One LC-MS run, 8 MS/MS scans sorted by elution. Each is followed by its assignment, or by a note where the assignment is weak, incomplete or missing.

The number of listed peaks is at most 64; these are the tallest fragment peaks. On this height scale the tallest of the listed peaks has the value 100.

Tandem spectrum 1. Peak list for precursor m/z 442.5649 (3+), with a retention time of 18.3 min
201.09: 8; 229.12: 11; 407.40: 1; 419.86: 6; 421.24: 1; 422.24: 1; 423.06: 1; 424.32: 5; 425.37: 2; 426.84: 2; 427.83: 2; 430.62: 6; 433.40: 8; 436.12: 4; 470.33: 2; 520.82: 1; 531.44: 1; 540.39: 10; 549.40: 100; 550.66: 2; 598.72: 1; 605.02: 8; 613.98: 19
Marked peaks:
ion	m/z
y7++	419.86
y10++	549.40
y11++	613.98
b2	229.12
y10-H2O++	540.39
y11-H2O++	605.02
a2	201.09
ID: VEGTTPH(+57.02)TITGR
Assignment confidence: 35%

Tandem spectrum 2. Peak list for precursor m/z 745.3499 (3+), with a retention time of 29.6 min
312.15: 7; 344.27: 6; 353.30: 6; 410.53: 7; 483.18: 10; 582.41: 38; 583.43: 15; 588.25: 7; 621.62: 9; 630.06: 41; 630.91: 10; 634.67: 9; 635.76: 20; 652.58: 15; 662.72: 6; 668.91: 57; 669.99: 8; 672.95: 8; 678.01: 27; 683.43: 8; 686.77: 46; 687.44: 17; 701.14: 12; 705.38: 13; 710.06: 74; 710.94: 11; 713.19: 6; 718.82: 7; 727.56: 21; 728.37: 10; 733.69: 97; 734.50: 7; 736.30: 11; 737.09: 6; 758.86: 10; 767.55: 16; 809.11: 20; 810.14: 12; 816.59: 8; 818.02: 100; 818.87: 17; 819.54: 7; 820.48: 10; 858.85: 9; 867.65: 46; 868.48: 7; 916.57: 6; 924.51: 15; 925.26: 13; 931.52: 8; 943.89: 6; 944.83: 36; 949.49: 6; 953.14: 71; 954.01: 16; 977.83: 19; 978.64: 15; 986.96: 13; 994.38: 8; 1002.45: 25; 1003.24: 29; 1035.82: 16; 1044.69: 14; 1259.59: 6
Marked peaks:
ion	m/z
y6	705.38
y6++	353.30
y7	820.48
y8	949.49
y12++	710.06
y13++	767.55
y14++	818.02
y15++	867.65
y16++	924.51
y17++	953.14
y17+++	635.76
y18++	1002.45
y18+++	668.91
b18++	986.96
y14-H2O++	809.11
y17-H2O++	943.89
b3-H2O	312.15
b5-H2O	483.18
b6-H2O	582.41
b7-H2O	683.43
b6-H2O M+1	583.43
ID: ETVGNVTDNKNLEN(+0.98)EGKEDK
Assignment confidence: 65%
Runners-up: ETVGNVTDN(+0.98)KNLENEGKEDK, 25%; ETVGNVTDNKN(+0.98)LENEGKEDK, 5%

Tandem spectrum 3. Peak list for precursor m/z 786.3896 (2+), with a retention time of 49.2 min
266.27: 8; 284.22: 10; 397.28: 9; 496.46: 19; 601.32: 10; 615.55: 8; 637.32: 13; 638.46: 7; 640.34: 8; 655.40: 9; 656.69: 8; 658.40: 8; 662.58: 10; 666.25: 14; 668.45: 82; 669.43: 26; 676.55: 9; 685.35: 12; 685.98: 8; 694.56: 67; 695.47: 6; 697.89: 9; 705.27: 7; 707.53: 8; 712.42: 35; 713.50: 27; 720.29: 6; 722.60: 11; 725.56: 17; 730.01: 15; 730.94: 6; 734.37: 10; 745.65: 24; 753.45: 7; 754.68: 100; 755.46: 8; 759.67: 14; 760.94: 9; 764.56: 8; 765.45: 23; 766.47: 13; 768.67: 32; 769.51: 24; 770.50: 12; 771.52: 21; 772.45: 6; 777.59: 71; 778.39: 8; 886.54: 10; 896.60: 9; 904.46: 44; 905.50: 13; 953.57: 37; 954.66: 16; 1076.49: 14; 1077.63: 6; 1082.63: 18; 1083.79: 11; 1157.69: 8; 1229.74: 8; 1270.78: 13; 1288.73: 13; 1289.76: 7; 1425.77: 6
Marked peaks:
ion	m/z
y2	284.22
y3	397.28
y4	496.46
y6	668.45
y8	896.60
y9	953.57
y10	1082.63
y11	1229.74
y11++	615.55
y13++	694.56
y14++	730.01
b9	904.46
b11	1076.49
b13	1288.73
b14	1425.77
y2-H2O	266.27
y7-H2O	765.45
b6-H2O	601.32
b7-H2O	658.40
b8-H2O	771.52
b9-H2O	886.54
parent-H2O++	777.59
y6 M+1	669.43
b9 M+1	905.50
y9 M+1	954.66
b11 M+1	1077.63
y10 M+1	1083.79
b13 M+1	1289.76
ID: LAGTM(+15.99)EGLN(+0.98)GDVIHK
Assignment confidence: 99%

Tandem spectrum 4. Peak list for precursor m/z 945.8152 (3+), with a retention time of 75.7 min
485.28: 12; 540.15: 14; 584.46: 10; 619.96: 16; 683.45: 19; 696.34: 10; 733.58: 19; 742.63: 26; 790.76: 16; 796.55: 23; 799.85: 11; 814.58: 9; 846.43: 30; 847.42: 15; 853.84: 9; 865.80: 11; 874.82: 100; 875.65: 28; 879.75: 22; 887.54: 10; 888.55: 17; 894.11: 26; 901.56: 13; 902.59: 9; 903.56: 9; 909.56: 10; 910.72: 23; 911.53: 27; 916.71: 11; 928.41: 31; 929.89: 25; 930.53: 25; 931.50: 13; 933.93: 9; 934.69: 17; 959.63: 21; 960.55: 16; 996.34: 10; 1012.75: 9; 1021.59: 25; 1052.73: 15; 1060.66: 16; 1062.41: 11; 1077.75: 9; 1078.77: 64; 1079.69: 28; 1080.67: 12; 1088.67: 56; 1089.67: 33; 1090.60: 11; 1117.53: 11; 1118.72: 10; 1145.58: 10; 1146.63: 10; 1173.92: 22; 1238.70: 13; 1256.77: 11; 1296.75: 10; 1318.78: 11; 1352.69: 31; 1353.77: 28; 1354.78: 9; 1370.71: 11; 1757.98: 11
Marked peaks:
ion	m/z
y4	485.28
y5	584.46
y6	683.45
y7	796.55
y10	1078.77
y10++	540.15
y11	1238.70
y12	1352.69
y16++	874.82
y21++	1173.92
b8	846.43
b9	959.63
b10	1088.67
b12	1256.77
b13	1370.71
b14++	742.63
b15++	799.85
b16	1757.98
b16++	879.75
b17++	928.41
y11++ or b12-H2O++	619.96
y14++ or b15-H2O++	790.76
y10-H2O or a10	1060.66
b8 M+1	847.42
b9 M+1	960.55
y10 M+1	1079.69
b10 M+1	1089.67
y12 M+1	1353.77
ID: SLSSDDKIIEPANINC(+57.02)PGQIVVSGH(+57.02)K
Assignment confidence: 70%

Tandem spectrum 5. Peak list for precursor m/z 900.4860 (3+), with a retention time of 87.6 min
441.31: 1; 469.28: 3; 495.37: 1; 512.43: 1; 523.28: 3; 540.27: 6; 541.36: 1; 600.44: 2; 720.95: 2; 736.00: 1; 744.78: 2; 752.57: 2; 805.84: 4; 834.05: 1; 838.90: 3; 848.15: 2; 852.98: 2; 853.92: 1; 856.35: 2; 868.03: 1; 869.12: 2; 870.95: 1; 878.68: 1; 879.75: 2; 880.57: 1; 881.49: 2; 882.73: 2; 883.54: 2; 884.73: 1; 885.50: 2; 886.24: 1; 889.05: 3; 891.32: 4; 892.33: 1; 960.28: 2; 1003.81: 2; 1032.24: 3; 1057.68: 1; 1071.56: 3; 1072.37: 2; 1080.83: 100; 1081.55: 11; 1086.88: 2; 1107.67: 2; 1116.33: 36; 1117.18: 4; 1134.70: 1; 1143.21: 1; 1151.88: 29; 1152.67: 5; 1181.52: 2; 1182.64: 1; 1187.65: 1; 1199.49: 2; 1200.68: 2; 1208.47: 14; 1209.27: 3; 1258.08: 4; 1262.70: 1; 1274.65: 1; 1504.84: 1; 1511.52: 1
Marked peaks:
ion	m/z
y16++	960.28
y18++	1032.24
y19++	1080.83
y19+++	720.95
y20++	1116.33
y21++	1151.88
y22++	1208.47
y22+++	805.84
y23++	1258.08
y23+++	838.90
b5	469.28
b6	540.27
y19-H2O++	1071.56
b6-NH3	523.28
b6 M+1	541.36
ID: GQVLAAPGSITPHTEFKAE(+57.02)VYVLSK
Assignment confidence: 15%
Runners-up: GQVLAAPGSITPHTEFK(+57.02)AEVYVLSK, 10%; GQVLAAPGSITPH(+57.02)TEFKAEVYVLSK, 5%

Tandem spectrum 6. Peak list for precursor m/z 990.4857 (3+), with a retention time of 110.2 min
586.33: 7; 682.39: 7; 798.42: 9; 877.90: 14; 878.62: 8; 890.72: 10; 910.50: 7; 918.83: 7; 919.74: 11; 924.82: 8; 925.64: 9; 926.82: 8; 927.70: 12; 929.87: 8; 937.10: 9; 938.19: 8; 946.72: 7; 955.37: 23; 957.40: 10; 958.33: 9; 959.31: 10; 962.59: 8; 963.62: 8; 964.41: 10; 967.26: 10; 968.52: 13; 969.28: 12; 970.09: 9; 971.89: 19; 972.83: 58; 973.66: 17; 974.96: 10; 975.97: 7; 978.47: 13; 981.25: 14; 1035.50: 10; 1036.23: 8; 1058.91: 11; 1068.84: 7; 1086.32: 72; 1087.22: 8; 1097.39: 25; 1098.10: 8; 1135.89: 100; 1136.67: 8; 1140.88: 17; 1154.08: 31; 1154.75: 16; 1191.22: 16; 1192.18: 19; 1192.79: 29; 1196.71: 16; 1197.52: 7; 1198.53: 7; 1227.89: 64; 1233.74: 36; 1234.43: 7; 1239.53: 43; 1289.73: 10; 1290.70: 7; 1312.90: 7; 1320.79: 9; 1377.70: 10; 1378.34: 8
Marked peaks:
ion	m/z
y14++	877.90
y15++	927.70
y18++	1086.32
y19++	1135.89
y20++	1192.18
y21++	1227.89
y23++	1320.79
y24++	1377.70
b6	586.33
b8	798.42
b23++	1289.73
b7-NH3	682.39
b12-H2O	1196.71
ID: ITNGEAIVTTDVGQHQM(+15.99)WAAQFYPFK via the M+1 peak
Assignment confidence: 80%
Runners-up: ITNGEAIVTTDVGQHQMW(+15.99)AAQFYPFK via the M+1 peak, 5%

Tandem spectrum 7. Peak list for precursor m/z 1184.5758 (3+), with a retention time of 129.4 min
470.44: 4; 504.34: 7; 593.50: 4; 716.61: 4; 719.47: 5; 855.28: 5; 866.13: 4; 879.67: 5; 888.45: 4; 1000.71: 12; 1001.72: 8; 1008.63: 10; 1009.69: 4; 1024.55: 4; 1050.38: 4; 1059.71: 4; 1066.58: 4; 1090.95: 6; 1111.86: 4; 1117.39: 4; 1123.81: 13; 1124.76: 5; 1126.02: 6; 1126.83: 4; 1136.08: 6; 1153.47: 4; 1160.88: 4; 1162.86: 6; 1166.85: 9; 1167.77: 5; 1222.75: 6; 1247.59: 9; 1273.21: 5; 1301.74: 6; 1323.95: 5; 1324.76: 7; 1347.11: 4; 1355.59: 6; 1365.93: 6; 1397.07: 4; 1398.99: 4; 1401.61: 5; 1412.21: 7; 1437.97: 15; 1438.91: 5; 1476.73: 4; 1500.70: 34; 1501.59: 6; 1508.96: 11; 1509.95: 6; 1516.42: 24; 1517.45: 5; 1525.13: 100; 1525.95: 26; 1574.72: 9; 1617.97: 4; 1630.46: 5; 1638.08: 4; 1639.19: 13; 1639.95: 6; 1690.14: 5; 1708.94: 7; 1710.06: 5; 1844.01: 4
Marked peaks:
ion	m/z
y5	716.61
y6	879.67
y7	1008.63
y8	1123.81
y9	1222.75
y10	1323.95
y11	1437.97
y11++	719.47
y12	1508.96
y13	1638.08
y14	1708.94
y14++	855.28
y21++	1247.59
y26++	1525.13
y27++	1574.72
y28++	1639.19
b4	504.34
b9	1059.71
b11	1301.74
b16	1844.01
y7 M+1	1009.69
y8 M+1	1124.76
y11 M+1	1438.91
y12 M+1	1509.95
y14 M+1	1710.06
ID: FKEVPELTDEIANELDAEANTVDEYK(+57.02)ENLR
Assignment confidence: 45%
Runners-up: FKEVPELTDEIANELDAEANTVDEYKE(+57.02)NLR, 20%

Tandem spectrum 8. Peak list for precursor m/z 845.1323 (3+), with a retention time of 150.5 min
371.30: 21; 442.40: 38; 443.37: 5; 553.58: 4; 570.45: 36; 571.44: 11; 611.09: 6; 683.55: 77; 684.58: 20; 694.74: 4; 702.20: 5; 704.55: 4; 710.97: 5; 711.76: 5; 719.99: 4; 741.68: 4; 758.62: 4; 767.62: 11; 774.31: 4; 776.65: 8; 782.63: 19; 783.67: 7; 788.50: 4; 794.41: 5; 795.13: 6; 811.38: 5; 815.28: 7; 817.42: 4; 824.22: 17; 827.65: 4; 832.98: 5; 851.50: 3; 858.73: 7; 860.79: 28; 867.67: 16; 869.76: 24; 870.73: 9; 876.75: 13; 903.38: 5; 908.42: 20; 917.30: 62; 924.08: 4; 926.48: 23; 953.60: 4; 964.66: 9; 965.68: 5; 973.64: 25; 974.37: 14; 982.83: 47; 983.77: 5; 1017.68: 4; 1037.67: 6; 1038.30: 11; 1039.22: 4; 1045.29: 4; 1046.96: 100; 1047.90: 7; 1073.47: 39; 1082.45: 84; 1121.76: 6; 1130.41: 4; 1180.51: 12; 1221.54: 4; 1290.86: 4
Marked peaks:
ion	m/z
y3	371.30
y4	442.40
y5	570.45
y6	683.55
y7	782.63
y8	869.76
b12++	611.09
b14++	719.99
b15++	776.65
b16++	832.98
b17++	876.75
b18++	926.48
b20++	1046.96
b21++	1082.45
b23++	1180.51
y9-H2O	964.66
b14-H2O++	710.97
b15-H2O++	767.62
b16-H2O++	824.22
b17-H2O++	867.67
b18-H2O++	917.30
b19-H2O++	973.64
b20-H2O++	1037.67
b21-H2O++	1073.47
b19++ or y9	982.83
y4 M+1	443.37
y5 M+1	571.44
y6 M+1	684.58
y7 M+1	783.67
y8 M+1	870.73
ID: TVGSLPSH(+57.02)DGLVSMLLSVLQAPVR
Assignment confidence: 40%
Runners-up: (+57.02)-TVGSLPSHDGLVSMLLSVLQAPVR, 20%; TVGSLPSHD(+57.02)GLVSMLLSVLQAPVR, 10%

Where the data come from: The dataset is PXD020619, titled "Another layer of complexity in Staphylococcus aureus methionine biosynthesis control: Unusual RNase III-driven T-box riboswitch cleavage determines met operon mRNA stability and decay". The sample was taken from Staphylococcus aureus subsp. aureus str. Newman. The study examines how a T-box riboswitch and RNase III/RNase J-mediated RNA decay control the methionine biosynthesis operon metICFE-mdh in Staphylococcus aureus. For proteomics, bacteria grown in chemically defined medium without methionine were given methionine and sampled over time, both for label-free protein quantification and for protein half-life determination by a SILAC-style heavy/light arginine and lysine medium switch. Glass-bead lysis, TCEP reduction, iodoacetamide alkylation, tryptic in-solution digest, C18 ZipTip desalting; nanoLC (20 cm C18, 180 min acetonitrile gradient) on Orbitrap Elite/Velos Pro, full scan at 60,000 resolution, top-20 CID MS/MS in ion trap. Sample conditions: strain: Newman; material: cells; medium: chemically defined medium without methionine; treatment: methionine addition after methionine deprivation; dose: 10 mM methionine; time: 60 min after methionine addition; method: Orbitrap Elite, label-free. Proteins were subjected to digestion with trypsin. The experiment used CID for fragmentation. Fragments were measured at unit resolution, so match them within 0.5 m/z.